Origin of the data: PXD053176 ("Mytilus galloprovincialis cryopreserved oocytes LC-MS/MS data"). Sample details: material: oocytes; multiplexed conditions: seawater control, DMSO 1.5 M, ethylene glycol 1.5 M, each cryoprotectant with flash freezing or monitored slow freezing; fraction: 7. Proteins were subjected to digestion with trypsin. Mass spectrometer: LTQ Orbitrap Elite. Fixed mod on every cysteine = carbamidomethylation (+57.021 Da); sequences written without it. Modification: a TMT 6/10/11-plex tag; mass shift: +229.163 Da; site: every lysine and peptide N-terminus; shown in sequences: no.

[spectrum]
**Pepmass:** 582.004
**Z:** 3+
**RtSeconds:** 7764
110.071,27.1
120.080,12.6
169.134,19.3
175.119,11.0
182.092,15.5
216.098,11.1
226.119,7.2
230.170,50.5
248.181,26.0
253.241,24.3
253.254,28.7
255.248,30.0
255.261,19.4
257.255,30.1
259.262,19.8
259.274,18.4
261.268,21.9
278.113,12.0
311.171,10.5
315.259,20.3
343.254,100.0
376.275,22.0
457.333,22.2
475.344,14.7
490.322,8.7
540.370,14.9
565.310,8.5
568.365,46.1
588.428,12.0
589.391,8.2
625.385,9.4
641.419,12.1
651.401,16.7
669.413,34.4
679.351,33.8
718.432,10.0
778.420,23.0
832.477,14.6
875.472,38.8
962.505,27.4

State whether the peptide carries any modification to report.
None to report.

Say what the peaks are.
343.254,b1
230.170,tag ion
568.365,b3
875.472,y7
669.413,b4
679.351,y5
962.505,y8
778.420,y6
315.259,a1
651.401,b4-H2O
540.370,a3
641.419,a4
278.113,int. NY
175.119,y1
311.171,int. PVN
565.310,y4
226.119,int. PQ

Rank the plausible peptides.
LPQTLSPVNYNIR [99%]

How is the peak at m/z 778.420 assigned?
The peak at m/z 778.420 is y6: the last 6 residues (VNYNIR), charge 1+.

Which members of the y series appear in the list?
y1, y4, y5, y6, y7 and y8.

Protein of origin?
Aminopeptidase (MGAL_10B019629, A0A8B6D196), residues 81 to 93.

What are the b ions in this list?
b1, b3 and b4.